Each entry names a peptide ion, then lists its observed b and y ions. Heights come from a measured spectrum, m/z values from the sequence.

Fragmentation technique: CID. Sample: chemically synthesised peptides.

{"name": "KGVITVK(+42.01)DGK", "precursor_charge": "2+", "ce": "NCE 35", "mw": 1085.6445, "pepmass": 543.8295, "mz": [186.124, 204.134, 250.166, 285.192, 319.161, 398.276, 442.266, 470.777, 489.267, 499.324, 588.335, 598.392, 689.383, 768.498, 802.467, 883.525, 901.535, 940.546, 958.557], "RelativeIntensity": [6, 37, 1, 6, 9, 23, 1, 5, 18, 5, 14, 11, 56, 12, 40, 100, 13, 13, 94], "label": ["b2", "y2", "b5^2", "b3", "y3", "b4", "b8^2", "b9^2", "y4", "b5", "y5", "b6", "y6", "b7", "y7", "b8", "y8", "b9", "y9"]}

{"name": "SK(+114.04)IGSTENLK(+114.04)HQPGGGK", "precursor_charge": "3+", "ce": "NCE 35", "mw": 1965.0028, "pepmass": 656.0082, "mz": [261.156, 272.148, 318.177, 330.177, 340.677, 415.230, 443.261, 461.746, 500.283, 518.288, 543.289, 575.310, 639.831, 643.839, 680.347, 690.355, 712.368, 733.871, 762.382, 776.397, 817.405, 818.924, 824.924, 853.434, 881.945, 910.456, 922.485, 931.448, 1044.532], "RelativeIntensity": [1, 1, 1, 18, 2, 15, 25, 2, 2, 3, 3, 8, 4, 15, 8, 5, 3, 11, 88, 11, 2, 100, 2, 1, 1, 2, 2, 1, 1], "label": ["y3", "y6^2", "y4", "b2", "y7^2", "y5", "b3", "y8^2", "b4", "y9^2", "y6", "y10^2", "y11^2", "b10^2", "y7", "y12^2", "b11^2", "y13^2", "y14^2", "b12^2", "b7", "y15^2", "b13^2", "b14^2", "b15^2", "b16^2", "y8", "b8", "b9"]}

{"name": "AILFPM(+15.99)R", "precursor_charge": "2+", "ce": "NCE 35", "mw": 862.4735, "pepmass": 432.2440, "mz": [175.119, 185.128, 298.213, 340.183, 396.725, 419.207, 445.281, 566.276, 679.360, 689.369], "RelativeIntensity": [4, 40, 30, 29, 4, 46, 17, 53, 100, 2], "label": ["y1", "b2", "b3", "y5^2", "y6^2", "y3", "b4", "y4", "y5", "b6"]}

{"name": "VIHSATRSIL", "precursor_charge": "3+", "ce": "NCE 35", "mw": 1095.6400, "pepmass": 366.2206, "mz": [132.102, 213.160, 219.129, 245.186, 254.648, 295.187, 305.171, 330.706, 332.218, 350.219, 383.222, 426.738, 437.251, 442.751, 483.280, 488.319, 499.293, 508.288, 589.367, 747.436, 852.469], "RelativeIntensity": [19, 15, 1, 2, 2, 2, 2, 4, 4, 19, 6, 35, 2, 19, 100, 4, 49, 1, 7, 2, 4], "label": ["y1", "b2", "b4^2", "y2", "b5^2", "y5^2", "b6^2", "y6^2", "y3", "b3", "b7^2", "b8^2", "b4", "y8^2", "b9^2", "y4", "y9^2", "b5", "y5", "y7", "b8"]}

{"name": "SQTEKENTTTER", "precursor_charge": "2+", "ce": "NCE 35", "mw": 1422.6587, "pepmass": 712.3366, "mz": [216.098, 304.162, 317.146, 405.209, 446.188, 489.746, 506.257, 554.267, 604.791, 607.305, 668.821, 703.326, 721.348, 817.369, 850.390, 978.485, 1019.464, 1107.528, 1120.512, 1208.575], "RelativeIntensity": [3, 3, 2, 4, 2, 6, 3, 5, 22, 8, 4, 100, 10, 2, 25, 19, 3, 9, 4, 11], "label": ["b2", "y2", "b3", "y3", "b4", "y8^2", "y4", "y9^2", "y10^2", "y5", "y11^2", "b6", "y6", "b7", "y7", "y8", "b9", "y9", "b10", "y10"]}

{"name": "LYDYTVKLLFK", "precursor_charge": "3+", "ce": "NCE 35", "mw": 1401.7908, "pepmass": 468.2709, "mz": [277.155, 392.182, 424.784, 506.315, 520.349, 555.245, 563.829, 645.361, 648.444], "RelativeIntensity": [10, 2, 2, 10, 1, 3, 80, 100, 1], "label": ["b2", "b3", "y7^2", "y8^2", "y4", "b4", "y9^2", "y10^2", "y5"]}